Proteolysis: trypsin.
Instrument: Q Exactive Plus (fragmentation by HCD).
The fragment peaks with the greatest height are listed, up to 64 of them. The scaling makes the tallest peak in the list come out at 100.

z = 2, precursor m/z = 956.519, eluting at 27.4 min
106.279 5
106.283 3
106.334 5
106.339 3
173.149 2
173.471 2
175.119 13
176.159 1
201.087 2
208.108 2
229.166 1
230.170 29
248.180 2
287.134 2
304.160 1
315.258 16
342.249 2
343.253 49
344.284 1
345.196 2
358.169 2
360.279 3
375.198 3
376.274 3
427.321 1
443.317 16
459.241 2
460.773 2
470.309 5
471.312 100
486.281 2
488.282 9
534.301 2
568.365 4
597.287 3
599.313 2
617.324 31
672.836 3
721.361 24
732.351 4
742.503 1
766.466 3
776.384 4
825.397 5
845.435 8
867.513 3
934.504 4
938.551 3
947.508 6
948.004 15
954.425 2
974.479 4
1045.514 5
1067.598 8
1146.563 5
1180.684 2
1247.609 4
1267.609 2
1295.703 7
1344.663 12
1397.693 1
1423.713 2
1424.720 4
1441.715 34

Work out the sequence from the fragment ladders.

Since the precursor at m/z 956.519 has charge 2+, its neutral mass is 1911.023 Da.

The y series goes from the C-terminus, and its starting value is water plus a proton (19.018):
y1 175.119: +156.101 = R
y2 304.160: +129.041 = E
y3 375.198: +71.038 = A
y4 488.282: +113.084 = L/I
y5 617.324: +129.042 = E
y6 732.351: +115.027 = D
y7 845.435: +113.084 = L/I
y8 974.479: +129.044 = E
y9 1045.514: +71.035 = A
y10 1146.563: +101.049 = T
y11 1247.609: +101.046 = T
y12 1344.663: +97.054 = P
y13 1441.715: +97.052 = P
MH+ - last y ion: 470.32 = a gap, perhaps L/I + Q, after taking off the terminal +229.16

The b ions, taken from the N-terminus, build up from a proton (1.007):
b1 343.253: +342.246 = L/I with the terminal +229.16
b2 471.312: +128.059 = Q
b3 568.365: +97.053 = P
b5 766.466: +198.101 = a gap, perhaps P + T
b6 867.513: +101.047 = T
b7 938.551: +71.038 = A
b8 1067.598: +129.047 = E
b9 1180.684: +113.086 = L/I
b10 1295.703: +115.019 = D

The peptide assignment is [TMT6plex]-LQPPTTAEIDELAER, for which the calculated mass is 1911.015 Da. The steps do not tell L from I, so the letters chosen there are not shown by the ladders.

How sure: 0.90
Fragment ions:
- 471.31: b2
- 343.25: b1
- 1441.72: y13
- 617.32: y5
- 230.17: tag ion
- 721.36: y13++
- 443.32: a2
- 315.26: a1
- 948.00: prec-NH3++
- 175.12: y1
- 1344.66: y12
- 488.28: y4
- 845.44: y7
- 1067.60: b8
- 1295.70: b10
- 947.51: prec-H2O++
- 1045.51: y9
- 1146.56: y10
- 732.35: y6
- 1247.61: y11
- 776.38: y14-H2O++
- 568.37: b3
- 974.48: y8
- 938.55: b7
- 672.84: y12++
- 597.29: int PPTTAE
- 867.51: b6
- 766.47: b5
- 375.20: y3
- 358.17: y3-NH3
- 201.09: int AE
- 1180.68: b9
- 599.31: y5-H2O
- 287.13: y2-NH3
- 1423.71: y13-H2O
- 304.16: y2